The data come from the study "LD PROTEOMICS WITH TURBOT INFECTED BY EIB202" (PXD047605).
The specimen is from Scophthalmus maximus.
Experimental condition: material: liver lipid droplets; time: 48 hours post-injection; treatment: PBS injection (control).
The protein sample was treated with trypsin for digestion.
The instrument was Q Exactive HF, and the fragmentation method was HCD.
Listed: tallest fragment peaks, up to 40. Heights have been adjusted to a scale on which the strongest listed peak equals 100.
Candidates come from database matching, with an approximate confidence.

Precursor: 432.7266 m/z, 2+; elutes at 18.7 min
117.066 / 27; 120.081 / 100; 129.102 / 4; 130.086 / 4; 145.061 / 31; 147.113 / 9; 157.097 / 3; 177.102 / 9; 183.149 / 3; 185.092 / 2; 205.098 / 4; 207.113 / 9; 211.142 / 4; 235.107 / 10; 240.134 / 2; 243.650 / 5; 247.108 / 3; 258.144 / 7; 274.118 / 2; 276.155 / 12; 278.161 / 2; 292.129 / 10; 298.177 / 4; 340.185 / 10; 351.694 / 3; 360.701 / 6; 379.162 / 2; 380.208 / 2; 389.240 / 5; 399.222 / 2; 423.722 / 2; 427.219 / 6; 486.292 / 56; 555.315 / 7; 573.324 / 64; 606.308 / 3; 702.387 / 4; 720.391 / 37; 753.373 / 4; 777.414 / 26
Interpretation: SGFSPLEK
Confidence: 99%
Modifications: none | Formula: C39H61N9O13 | Explained intensity: 97% | Bonds covered: 7 of 7 | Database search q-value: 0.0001 | Residues the ladder does not order: none
Ion assignments:
117.066 / 27 <a2>; 120.081 / 100 <imm. F>; 129.102 / 4 <y1-H2O>; 130.086 / 4 <y1-NH3>; 145.061 / 31 <b2>; 147.113 / 9 <y1>; 157.097 / 3 <int SP-CO>; 177.102 / 9 <int GF-CO>; 183.149 / 3 <int PL-CO>; 185.092 / 2 <int SP>; 205.098 / 4 <int GF>; 207.113 / 9 <int FS-CO>; 211.142 / 4 <int PL>; 235.107 / 10 <int FS>; 240.134 / 2 <?>; 243.650 / 5 <y4 2+>; 247.108 / 3 <?>; 258.144 / 7 <y2-H2O>; 274.118 / 2 <b3-H2O>; 276.155 / 12 <y2>; 278.161 / 2 <y5-H2O 2+>; 292.129 / 10 <b3>; 298.177 / 4 <int SPL>; 340.185 / 10 <int PLE>; 351.694 / 3 <y6-H2O 2+>; 360.701 / 6 <y6 2+>; 379.162 / 2 <b4>; 380.208 / 2 <y7-H2O 2+>; 389.240 / 5 <y3>; 399.222 / 2 <?>; 423.722 / 2 <precursor-H2O 2+>; 427.219 / 6 <int SPLE>; 486.292 / 56 <y4>; 555.315 / 7 <y5-H2O>; 573.324 / 64 <y5>; 606.308 / 3 <?>; 702.387 / 4 <y6-H2O>; 720.391 / 37 <y6>; 753.373 / 4 <?>; 777.414 / 26 <y7>